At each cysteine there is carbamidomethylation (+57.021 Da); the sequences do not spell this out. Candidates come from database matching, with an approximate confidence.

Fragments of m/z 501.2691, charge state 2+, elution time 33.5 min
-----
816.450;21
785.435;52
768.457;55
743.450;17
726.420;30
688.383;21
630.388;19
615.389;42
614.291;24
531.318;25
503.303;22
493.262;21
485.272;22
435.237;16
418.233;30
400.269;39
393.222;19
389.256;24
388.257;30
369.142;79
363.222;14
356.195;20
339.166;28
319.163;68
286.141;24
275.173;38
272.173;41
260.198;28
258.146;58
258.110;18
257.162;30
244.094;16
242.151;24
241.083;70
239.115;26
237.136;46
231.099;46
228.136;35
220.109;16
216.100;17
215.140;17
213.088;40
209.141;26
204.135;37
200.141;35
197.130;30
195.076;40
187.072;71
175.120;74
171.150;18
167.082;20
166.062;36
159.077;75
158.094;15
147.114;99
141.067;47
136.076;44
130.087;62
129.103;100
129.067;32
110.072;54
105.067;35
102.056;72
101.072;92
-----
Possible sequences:
1. EEQLNLQK	0.99
Calculated mass: 1000.5189 Da
Protein match: Large ribosomal subunit protein bL27m (MRP7, A0A1D8PRG0)
Position in protein: 279-286
Species: Candida albicans
Neutral mass: 1000.524 Da
Residues the ladder does not order: L4-N5
Identified fragments: 129.10 = y1-H2O, 147.11 = y1, 101.07 = imm Q, 369.14 = b3-H2O, 102.06 = a1, 241.08 = b2-H2O, 130.09 = y1-NH3, 258.15 = y2-NH3, 231.10 = a2, 615.39 = y5, 275.17 = y2, 388.26 = y3, 257.16 = y2-H2O, 726.42 = y6-NH3, 485.27 = y4-NH3, 356.20 = internal QLN, 743.45 = y6

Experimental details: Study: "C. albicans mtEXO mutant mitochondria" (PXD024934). Organism(s): Candida albicans. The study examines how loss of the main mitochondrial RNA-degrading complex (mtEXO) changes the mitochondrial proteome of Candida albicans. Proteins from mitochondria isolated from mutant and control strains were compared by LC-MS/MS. Sample conditions: material: isolated mitochondria; extract: FASP trypsin digest. Peptides were produced with trypsin as the protease. The mass spectrometer used was LTQ Orbitrap Elite, with HCD as the fragmentation method.